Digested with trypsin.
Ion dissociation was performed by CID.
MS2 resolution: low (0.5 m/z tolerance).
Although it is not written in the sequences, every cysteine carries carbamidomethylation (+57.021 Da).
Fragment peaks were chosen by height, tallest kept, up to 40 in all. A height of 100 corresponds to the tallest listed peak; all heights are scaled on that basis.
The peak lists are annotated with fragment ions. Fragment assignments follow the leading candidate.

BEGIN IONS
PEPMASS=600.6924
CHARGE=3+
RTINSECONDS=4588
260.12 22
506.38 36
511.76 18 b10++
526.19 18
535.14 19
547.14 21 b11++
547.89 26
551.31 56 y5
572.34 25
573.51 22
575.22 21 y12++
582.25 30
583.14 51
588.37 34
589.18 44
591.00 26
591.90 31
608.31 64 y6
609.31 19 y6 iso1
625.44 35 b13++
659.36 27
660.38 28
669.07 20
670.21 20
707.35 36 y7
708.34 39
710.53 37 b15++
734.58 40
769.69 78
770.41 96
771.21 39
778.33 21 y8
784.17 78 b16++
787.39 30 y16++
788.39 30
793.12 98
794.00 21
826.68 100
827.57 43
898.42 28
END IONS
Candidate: VKPDVILGLSAVGGLFSK
Chance of being right: 80%
Could also be: VKPDVLLGLSAVGGLFSK (15%)
Leucine and isoleucine cannot be told apart here.
Observed mass: 1799.055 Da